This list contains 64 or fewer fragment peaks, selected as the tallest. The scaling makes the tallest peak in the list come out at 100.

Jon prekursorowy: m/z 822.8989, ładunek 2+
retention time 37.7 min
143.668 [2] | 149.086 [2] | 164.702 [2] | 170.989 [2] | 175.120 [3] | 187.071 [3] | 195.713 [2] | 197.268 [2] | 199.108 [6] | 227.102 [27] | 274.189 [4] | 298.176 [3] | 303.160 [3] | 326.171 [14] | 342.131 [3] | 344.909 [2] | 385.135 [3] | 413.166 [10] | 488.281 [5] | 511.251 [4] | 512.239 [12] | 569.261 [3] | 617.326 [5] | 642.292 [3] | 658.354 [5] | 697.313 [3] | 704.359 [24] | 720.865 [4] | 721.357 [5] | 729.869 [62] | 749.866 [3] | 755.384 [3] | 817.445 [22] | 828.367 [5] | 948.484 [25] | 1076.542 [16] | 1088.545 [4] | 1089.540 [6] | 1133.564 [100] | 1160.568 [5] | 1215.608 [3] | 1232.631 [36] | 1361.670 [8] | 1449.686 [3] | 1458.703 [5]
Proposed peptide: ADPEVGQMISEAIER, probability 99%
Molecular formula: C68H113N19O26S; Bonds covered: 11 of 14; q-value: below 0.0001; Protein: Chaperonin GroEL (groL2, A0A0D8FWT3); Location: 152-166; Specificity: one end was not made by the enzyme
Fragment matches: 175.120 y1+, 187.071 b2+, 199.108 internal-PE-CO, 227.102 internal-PE, 326.171 internal-PEV, 342.131 internal-DPE, 413.166 b4+, 488.281 y4+, 511.251 internal-PEVGQ, 512.239 b5+, 569.261 b6+, 617.326 y5+, 642.292 internal-PEVGQM, 697.313 b7+, 704.359 y6+, 720.865 y13-H2O++, 721.357 y13-NH3++, 729.869 y13++, 817.445 y7+, 828.367 b8+, 948.484 y8+, 1076.542 y9+, 1133.564 y10+, 1215.608 y11-NH3+, 1232.631 y11+, 1361.670 y12+, 1458.703 y13+

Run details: The analysed material came from Ferrimicrobium acidiphilum DSM 19497. Sample details: strain: DSM 19497; material: cells. Peptides were generated by digestion with trypsin. Instrument and fragmentation method: Orbitrap Fusion, HCD.